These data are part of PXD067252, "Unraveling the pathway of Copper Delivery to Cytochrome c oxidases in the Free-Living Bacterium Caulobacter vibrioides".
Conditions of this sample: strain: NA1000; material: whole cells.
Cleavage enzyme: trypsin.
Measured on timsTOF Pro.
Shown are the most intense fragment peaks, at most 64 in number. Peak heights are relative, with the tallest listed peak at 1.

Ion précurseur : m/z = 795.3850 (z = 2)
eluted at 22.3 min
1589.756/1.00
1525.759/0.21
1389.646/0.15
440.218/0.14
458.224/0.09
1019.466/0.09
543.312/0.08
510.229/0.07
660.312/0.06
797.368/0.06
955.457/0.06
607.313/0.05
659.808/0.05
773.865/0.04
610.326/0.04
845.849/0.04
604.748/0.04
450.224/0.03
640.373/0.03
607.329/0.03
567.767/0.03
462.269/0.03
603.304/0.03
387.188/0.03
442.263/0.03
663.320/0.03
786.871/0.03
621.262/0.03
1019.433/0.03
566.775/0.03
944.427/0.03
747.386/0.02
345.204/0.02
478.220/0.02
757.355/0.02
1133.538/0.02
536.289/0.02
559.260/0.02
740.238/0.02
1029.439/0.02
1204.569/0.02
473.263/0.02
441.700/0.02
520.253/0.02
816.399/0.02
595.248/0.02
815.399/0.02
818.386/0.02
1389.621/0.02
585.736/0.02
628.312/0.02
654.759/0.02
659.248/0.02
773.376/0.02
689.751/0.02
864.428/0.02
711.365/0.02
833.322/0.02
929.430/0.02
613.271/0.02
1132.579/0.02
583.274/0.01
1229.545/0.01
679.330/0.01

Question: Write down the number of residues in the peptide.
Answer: The peptide has 15 residues.

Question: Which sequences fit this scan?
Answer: TVADAIGM[Oxidation]HESTVSR (confidence 99%)

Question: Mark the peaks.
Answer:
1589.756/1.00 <precursor>
1525.759/0.21 <?>
1389.646/0.15 <y13>
440.218/0.14 <b5-H2O>
458.224/0.09 <b5>
1019.466/0.09 <y9>
543.312/0.08 <?>
510.229/0.07 <y9^2+>
660.312/0.06 <y12^2+ isotope>
797.368/0.06 <?>
955.457/0.06 <y9-CH4SO>
607.313/0.05 <?>
659.808/0.05 <y12^2+>
773.865/0.04 <?>
610.326/0.04 <b7-H2O>
845.849/0.04 <?>
604.748/0.04 <?>
450.224/0.03 <?>
640.373/0.03 <?>
607.329/0.03 <?>
567.767/0.03 <?>
462.269/0.03 <y4>
603.304/0.03 <?>
387.188/0.03 <b4>
442.263/0.03 <?>
663.320/0.03 <?>
786.871/0.03 <precursor-NH3^2+>
621.262/0.03 <?>
1019.433/0.03 <?>
566.775/0.03 <y10^2+>
944.427/0.03 <y8-H2O>
747.386/0.02 <?>
345.204/0.02 <?>
478.220/0.02 <?>
757.355/0.02 <b8-H2O>
1133.538/0.02 <?>
536.289/0.02 <?>
559.260/0.02 <?>
740.238/0.02 <?>
1029.439/0.02 <?>
1204.569/0.02 <?>
473.263/0.02 <?>
441.700/0.02 <?>
520.253/0.02 <?>
816.399/0.02 <y7 isotope>
595.248/0.02 <?>
815.399/0.02 <y7>
818.386/0.02 <?>
1389.621/0.02 <?>
585.736/0.02 <?>
628.312/0.02 <?>
654.759/0.02 <?>
659.248/0.02 <?>
773.376/0.02 <?>
689.751/0.02 <?>
864.428/0.02 <?>
711.365/0.02 <b8-CH4SO>
833.322/0.02 <?>
929.430/0.02 <?>
613.271/0.02 <?>
1132.579/0.02 <?>
583.274/0.01 <?>
1229.545/0.01 <b12>
679.330/0.01 <?>

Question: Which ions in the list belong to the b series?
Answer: b4, b5 and b12.

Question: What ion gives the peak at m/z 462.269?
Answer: At m/z 462.269: y4, corresponding to the last 4 residues (TVSR), charge 1+.

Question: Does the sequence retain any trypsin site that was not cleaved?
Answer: Missed cleavages: none.